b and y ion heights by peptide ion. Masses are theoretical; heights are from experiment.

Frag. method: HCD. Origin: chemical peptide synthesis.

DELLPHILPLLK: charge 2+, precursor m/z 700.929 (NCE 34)
147.113  25 <y1>
245.077  100 <b2>
260.197  10 <y2>
353.182  11 <b6 2+>
358.161  48 <b3>
417.284  13 <y7 2+>
465.810  28 <y8 2+>
470.334  43 <y4>
471.245  3 <b4>
583.418  16 <y5>
643.416  4 <y11 2+>
696.502  17 <y6>
705.357  8 <b6>
818.441  9 <b7>
833.561  8 <y7>
930.614  64 <y8>
931.525  11 <b8>
1043.698  5 <y9>
1141.662  7 <b10>
1254.746  3 <b11>

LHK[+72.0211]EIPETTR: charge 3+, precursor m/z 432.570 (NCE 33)
175.119  36 <y1>
226.137  1 <b3 2+>
251.150  39 <b2>
276.167  5 <y2>
290.658  9 <b4 2+>
302.158  40 <y5 2+>
347.200  1 <b5 2+>
377.214  48 <y3>
451.266  50 <b3>
506.257  52 <y4>
580.309  65 <b4>
603.310  100 <y5>
693.393  10 <b5>

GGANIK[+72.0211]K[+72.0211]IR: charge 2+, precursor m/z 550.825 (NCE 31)
115.050  5 <b2>
175.119  100 <y1>
186.087  14 <b3>
288.203  9 <y2>
300.130  12 <b4>
401.263  2 <y5 2+>
413.214  4 <b5>
488.319  14 <y3>
688.435  23 <y4>
801.519  11 <y5>
813.446  3 <b7>
915.562  5 <y6>
926.531  1 <b8>

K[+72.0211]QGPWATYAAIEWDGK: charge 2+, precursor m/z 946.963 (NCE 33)
147.113  37 <y1>
204.134  40 <y2>
319.161  24 <y3>
329.182  65 <b2>
386.203  100 <b3>
505.241  64 <y4>
634.283  63 <y5>
747.367  34 <y6>
818.404  34 <y7>
845.399  9 <b14 2+>
889.441  37 <y8>
1004.484  20 <b8>
1052.505  31 <y9>
1153.552  47 <y10>
1224.589  24 <y11>
1564.743  37 <y14>

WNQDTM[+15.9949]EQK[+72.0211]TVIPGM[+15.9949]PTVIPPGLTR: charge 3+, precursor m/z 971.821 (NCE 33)
175.119  15 <y1>
301.130  3 <b2>
320.692  6 <y6 2+>
429.188  2 <b3>
543.325  7 <y5>
544.215  4 <b4>
625.261  5 <b9 2+>
640.378  88 <y6>
676.374  10 <y13 2+>
732.916  5 <y14 2+>
753.462  27 <y7>
792.298  4 <b6>
852.530  8 <y8>
921.341  3 <b7>
953.578  8 <y9>
1049.399  7 <b8>
1050.631  100 <y10>
1197.666  3 <y11>
1254.688  3 <y12>
1350.563  3 <b10>
1351.740  22 <y13>
1562.716  4 <b12>

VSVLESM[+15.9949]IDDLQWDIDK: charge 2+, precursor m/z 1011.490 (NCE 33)
147.113  88 <y1>
187.108  54 <b2>
262.140  46 <y2>
286.176  39 <b3>
375.224  27 <y3>
490.251  57 <y4>
676.330  100 <y5>
804.389  31 <y6>
917.473  41 <y7>
1032.500  29 <y8>
1147.527  80 <y9>
1260.611  57 <y10>
1494.678  44 <y12>

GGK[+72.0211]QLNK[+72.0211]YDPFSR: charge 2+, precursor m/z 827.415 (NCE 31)
115.050  7 <b2>
175.119  57 <y1>
262.151  10 <y2>
315.166  65 <b3>
409.219  6 <y3>
443.225  24 <b4>
506.272  100 <y4>
517.269  1 <b8 2+>
556.309  15 <b5>
621.299  23 <y5>
623.309  2 <b10 2+>
670.336  5 <y10 2+>
784.362  44 <y6>
870.468  8 <b7>
984.479  19 <y7>
1098.521  45 <y8>
1211.605  30 <y9>
1339.664  9 <y10>
1392.679  4 <b11>

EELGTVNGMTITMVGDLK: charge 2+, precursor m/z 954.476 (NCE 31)
147.113  18 <y1>
259.092  100 <b2>
260.197  45 <y2>
372.177  16 <b3>
375.224  7 <y3>
429.198  20 <b4>
432.245  61 <y4>
530.246  10 <b5>
531.314  38 <y5>
583.301  8 <y11 2+>
629.314  5 <b6>
662.354  38 <y6>
740.381  2 <y14 2+>
743.357  3 <b7>
763.402  64 <y7>
800.378  2 <b8>
825.434  1 <y16 2+>
876.486  29 <y8>
931.419  4 <b9>
977.534  44 <y9>
1032.467  1 <b10>
1108.574  14 <y10>
1165.596  62 <y11>
1246.598  2 <b12>
1279.638  68 <y12>
1378.707  25 <y13>
1476.707  1 <b14>
1479.755  3 <y14>
1536.776  7 <y15>
1649.860  1 <y16>

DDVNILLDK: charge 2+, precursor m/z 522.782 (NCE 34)
147.113  100 <y1>
231.061  55 <b2>
262.140  59 <y2>
330.130  19 <b3>
375.224  54 <y3>
444.173  9 <b4>
488.308  72 <y4>
557.257  8 <b5>
601.392  71 <y5>
715.435  79 <y6>
814.503  33 <y7>

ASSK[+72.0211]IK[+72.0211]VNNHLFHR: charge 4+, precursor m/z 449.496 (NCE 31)
156.593  1 <y2 2+>
159.076  32 <b2>
175.119  54 <y1>
286.669  2 <y4 2+>
312.178  27 <y2>
346.186  5 <y8 3+>
355.198  20 <y5 2+>
408.551  1 <b10 3+>
412.220  16 <y6 2+>
412.891  11 <y9 3+>
446.225  30 <b4>
450.586  6 <y10 3+>
459.246  51 <y3>
469.241  55 <y7 2+>
486.772  1 <b8 2+>
517.291  4 <y11 3+>
518.775  74 <y8 2+>
546.302  7 <y12 3+>
559.309  19 <b5>
572.330  30 <y4>
575.313  6 <y13 3+>
618.833  100 <y9 2+>
675.375  56 <y10 2+>
709.389  13 <y5>
759.425  2 <b6>
775.434  8 <y11 2+>
823.432  10 <y6>
937.475  15 <y7>
1036.544  12 <y8>
1236.660  1 <y9>

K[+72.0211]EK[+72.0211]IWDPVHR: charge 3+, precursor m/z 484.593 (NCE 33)
156.593  2 <y2 2+>
175.119  33 <y1>
206.127  1 <y3 2+>
254.653  27 <y4 2+>
312.178  26 <y2>
330.166  14 <b2>
411.246  23 <y3>
415.226  3 <b5 2+>
508.299  100 <y4>
530.282  68 <b3>
623.326  15 <y5>
643.366  19 <b4>
809.405  9 <y6>
922.489  2 <y7>
944.472  2 <b6>

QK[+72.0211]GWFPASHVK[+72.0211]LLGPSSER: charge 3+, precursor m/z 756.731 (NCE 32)
175.119  29 <y1>
304.162  3 <y2>
316.654  1 <y6 2+>
329.182  26 <b2>
373.196  5 <y7 2+>
386.203  11 <b3>
408.706  1 <b6 2+>
444.224  13 <b7 2+>
478.226  3 <y4>
556.270  9 <b9 2+>
572.283  7 <b4>
575.278  26 <y5>
579.330  3 <y10 2+>
605.804  1 <b10 2+>
632.300  54 <y6>
647.859  13 <y11 2+>
691.375  15 <y12 2+>
705.862  3 <b11 2+>
719.351  3 <b5>
726.894  3 <y13 2+>
745.384  45 <y7>
775.420  100 <y14 2+>
818.946  1 <b13 2+>
848.954  49 <y15 2+>
858.468  33 <y8>
887.441  2 <b7>
941.994  4 <y16 2+>
970.505  41 <y17 2+>
974.473  1 <b8>
1047.536  1 <b18 2+>
1058.584  51 <y9>
1070.563  3 <y18 2+>
1111.532  1 <b9>
1157.652  23 <y10>
1210.600  1 <b10>
1294.711  4 <y11>
1381.743  4 <y12>
1452.781  3 <y13>
1523.801  1 <b12>
1549.833  7 <y14>
1696.902  1 <y15>